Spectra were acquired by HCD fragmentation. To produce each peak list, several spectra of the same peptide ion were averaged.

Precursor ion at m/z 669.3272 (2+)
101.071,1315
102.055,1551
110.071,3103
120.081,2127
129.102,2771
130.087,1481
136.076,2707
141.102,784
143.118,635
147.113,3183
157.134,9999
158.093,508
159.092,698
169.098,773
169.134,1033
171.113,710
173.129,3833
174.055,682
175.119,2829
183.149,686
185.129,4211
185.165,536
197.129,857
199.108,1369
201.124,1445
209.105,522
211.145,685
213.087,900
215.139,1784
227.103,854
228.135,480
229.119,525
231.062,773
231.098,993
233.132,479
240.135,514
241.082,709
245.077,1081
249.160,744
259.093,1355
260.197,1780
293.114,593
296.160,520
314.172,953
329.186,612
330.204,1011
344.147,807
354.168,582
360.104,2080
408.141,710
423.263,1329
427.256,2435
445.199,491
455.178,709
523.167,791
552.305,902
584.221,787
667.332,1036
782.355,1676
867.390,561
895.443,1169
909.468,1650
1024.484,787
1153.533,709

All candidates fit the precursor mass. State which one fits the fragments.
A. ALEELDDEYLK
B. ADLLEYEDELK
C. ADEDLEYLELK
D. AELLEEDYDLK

A
Count the b and y ions that match: 11 for A, 2 for B, 2 for C and 6 for D.

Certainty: 99%
Ion assignments:
157.134  a2
185.129  b2
147.113  y1
129.102  y1-H2O
136.076  imm(Y)
360.104  internal DDE
260.197  y2
782.355  y6
102.055  imm(E)
130.087  y1-NH3
423.263  y3
895.443  y7
667.332  y5
314.172  b3
552.305  y4
344.147  internal LDD
523.167  internal DDEY
1024.484  y8
408.141  internal DEY
1153.533  y9
296.160  b3-H2O